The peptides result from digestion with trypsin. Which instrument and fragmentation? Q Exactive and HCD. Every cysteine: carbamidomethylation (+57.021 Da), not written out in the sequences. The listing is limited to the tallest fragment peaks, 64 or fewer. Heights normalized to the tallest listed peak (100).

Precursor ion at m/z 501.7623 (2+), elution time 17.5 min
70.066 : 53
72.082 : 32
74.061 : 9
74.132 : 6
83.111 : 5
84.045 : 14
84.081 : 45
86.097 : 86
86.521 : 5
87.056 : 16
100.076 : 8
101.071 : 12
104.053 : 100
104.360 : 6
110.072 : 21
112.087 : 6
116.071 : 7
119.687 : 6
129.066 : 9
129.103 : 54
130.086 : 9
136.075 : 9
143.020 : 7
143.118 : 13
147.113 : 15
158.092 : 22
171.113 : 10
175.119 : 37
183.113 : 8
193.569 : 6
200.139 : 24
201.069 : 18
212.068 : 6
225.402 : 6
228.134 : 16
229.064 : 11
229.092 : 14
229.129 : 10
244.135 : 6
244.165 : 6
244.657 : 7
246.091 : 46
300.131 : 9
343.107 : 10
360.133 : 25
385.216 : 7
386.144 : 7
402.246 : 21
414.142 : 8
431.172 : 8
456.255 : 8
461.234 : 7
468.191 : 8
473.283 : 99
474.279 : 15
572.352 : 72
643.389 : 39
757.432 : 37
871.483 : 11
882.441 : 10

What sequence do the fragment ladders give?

Since the precursor at m/z 501.7623 has charge 2+, its neutral mass is 1001.510 Da.

The y series goes from the C-terminus, and its starting value is water plus a proton (19.018):
y1 175.119: +156.101 = R
y ion 402.246: +227.127 = a gap that may be A + R, or L/I + N, or Q + V (this step gives no order)
y ion 473.283: +71.037 = A
y ion 572.352: +99.069 = V
y ion 643.389: +71.037 = A
y ion 757.432: +114.043 = N
y ion 871.483: +114.051 = N
From the last y ion to the intact peptide (MH+): 131.03 = M

Take a proton (1.007) as the start and read the b series from the N-terminus:
b2 246.091: +245.084 = a gap that may be M + N (this step gives no order)
b3 360.133: +114.042 = N
b4 431.172: +71.039 = A

Reading, N- to C-terminus: MNNAVA[227.127 Da]R (unresolved stretches are given as masses).

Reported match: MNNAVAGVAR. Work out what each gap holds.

GVA weighs 227.127, for the gap of 227.127.
Peptide mass: 1001.508 Da (calculated).

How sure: 99%
Ion assignments: Imm-V at 72.08, Imm-N at 87.06, int(AG-28) at 101.07, Imm-M at 104.05, Imm-R-17 at 112.09, int(AG) at 129.07, int(AV-28) at 143.12, y1-17 at 158.09, int(AV) at 171.11, y1 at 175.12, int(VAG) at 228.13, b2-17 at 229.06, int(NN) at 229.09, y2-17 at 229.13, b2 at 246.09, int(NNA) at 300.13, b3-17 at 343.11, b3 at 360.13, y4-17 at 385.22, y4 at 402.25, b4-17 at 414.14, b4 at 431.17, y5-17 at 456.26, y5 at 473.28, y6 at 572.35, y7 at 643.39, y8 at 757.43, y9 at 871.48